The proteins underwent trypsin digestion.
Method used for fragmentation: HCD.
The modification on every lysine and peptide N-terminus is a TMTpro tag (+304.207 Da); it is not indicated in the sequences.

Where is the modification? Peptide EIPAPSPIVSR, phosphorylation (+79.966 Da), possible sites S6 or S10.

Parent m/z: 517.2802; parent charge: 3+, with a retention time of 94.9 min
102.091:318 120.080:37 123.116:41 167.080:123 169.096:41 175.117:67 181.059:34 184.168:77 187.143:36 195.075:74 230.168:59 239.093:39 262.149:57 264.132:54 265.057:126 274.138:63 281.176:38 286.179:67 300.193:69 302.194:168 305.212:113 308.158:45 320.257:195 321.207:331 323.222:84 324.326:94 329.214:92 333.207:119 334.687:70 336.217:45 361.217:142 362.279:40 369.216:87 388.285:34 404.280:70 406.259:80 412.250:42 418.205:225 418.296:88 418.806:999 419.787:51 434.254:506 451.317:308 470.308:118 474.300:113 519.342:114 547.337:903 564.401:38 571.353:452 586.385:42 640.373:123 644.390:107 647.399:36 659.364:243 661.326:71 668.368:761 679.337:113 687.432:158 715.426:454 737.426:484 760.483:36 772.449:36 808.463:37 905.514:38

The modification is assigned to S6: EIPAPS[Phospho]PIVSR. What is seen for y3 at 361.217, y4 at 474.300 and y5 at 571.353 fits S6 and does not fit S10.

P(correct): 99%
Peak labels:
* 169.096 = int PA
* 175.117 = y1
* 262.149 = y2
* 265.057 = int PS[Phospho]
* 286.179 = y5^2+
* 305.212 = tag ion
* 361.217 = y3
* 369.216 = y7-H3PO4^2+
* 406.259 = a1
* 418.205 = y7^2+
* 434.254 = b1
* 474.300 = y4
* 519.342 = a2
* 547.337 = b2
* 571.353 = y5
* 640.373 = y6-H3PO4
* 644.390 = b3
* 687.432 = a4
* 715.426 = b4
* 737.426 = y7-H3PO4
* 808.463 = y8-H3PO4
* 905.514 = y9-H3PO4